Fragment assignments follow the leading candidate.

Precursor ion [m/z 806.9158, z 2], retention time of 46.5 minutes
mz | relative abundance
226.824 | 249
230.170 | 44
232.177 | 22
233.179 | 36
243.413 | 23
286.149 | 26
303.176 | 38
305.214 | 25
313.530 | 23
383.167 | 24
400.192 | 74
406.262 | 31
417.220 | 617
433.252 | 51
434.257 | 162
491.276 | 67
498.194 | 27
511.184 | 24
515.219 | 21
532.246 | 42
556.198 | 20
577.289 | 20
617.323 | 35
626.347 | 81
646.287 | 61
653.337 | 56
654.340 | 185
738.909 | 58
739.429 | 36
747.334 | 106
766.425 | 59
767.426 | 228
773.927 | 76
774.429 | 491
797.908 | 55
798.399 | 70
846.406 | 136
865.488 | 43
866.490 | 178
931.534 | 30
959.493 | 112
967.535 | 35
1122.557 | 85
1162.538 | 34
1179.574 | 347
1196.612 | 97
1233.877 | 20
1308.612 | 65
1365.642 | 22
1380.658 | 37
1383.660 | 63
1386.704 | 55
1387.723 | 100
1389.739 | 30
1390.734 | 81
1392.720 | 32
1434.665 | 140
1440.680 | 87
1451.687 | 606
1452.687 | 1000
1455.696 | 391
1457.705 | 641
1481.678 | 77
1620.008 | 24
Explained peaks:
y2-NH3: 286.149
y2: 303.176
tag ion: 305.214
y3-NH3: 400.192
a1: 406.262
y3: 417.220
b1: 434.257
b2: 491.276
y4-NH3: 515.219
y4: 532.246
a3: 626.347
y5: 646.287
b3: 654.340
a4: 739.429
y6: 747.334
b4: 767.426
parent-H2O²⁺: 797.908
parent-NH3²⁺: 798.399
y7: 846.406
b5: 866.490
y8: 959.493
b6: 967.535
y9: 1122.557
y10-NH3: 1162.538
y10: 1179.574
b8: 1196.612
Best candidate: [TMTpro]-EGYLVTNDNQR, probability 99%
PTMs: a TMTpro tag on the N-terminus
Formula: C62[13C]7H110N18[15N]2O24
Theoretical neutral mass: 1611.8177 Da
Bond coverage: 9 of 10
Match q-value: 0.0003
Precursor neutral mass: 1611.817 Da
Stretches of unproven order: Q10-R11

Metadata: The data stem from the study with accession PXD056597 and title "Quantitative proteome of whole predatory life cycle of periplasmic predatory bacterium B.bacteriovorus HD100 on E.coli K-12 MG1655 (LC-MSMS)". Material from Bdellovibrio bacteriovorus HD100 was analysed. Protein cleavage by trypsin. Acquired on Orbitrap Fusion Lumos.